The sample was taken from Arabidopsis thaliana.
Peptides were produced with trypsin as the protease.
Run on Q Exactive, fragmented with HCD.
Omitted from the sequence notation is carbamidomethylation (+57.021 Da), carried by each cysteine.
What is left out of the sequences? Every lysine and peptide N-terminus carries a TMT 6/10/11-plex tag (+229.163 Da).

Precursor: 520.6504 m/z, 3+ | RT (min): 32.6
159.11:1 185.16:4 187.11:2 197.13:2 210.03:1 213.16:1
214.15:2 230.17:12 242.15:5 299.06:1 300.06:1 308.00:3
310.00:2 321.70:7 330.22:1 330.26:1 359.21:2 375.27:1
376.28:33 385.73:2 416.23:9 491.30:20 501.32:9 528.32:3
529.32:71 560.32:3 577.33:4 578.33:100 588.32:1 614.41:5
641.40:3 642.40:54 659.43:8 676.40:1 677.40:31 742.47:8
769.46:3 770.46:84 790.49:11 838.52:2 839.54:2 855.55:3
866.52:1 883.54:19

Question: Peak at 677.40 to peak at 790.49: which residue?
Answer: Gap: 113.09 | Match: leucine or isoleucine (L/I) | Residue mass: 113.08

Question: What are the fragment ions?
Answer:
internal VS-CO 159.11
internal LV-CO 185.16
internal VS 187.11
internal LV 213.16
internal LQ-CO 214.15
whole tag 230.17
internal LQ 242.15
b1 359.21
y1 376.28
b2 416.23
y2 491.30
a3 501.32
b3 529.32
y3-H2O 560.32
y3 578.33
a4 614.41
b4 642.40
y4 677.40
a5 742.47
b5 770.46
y5 790.49
a6 855.55
b6-NH3 866.52
b6 883.54

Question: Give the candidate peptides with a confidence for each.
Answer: EGLLQLVSDK - 99%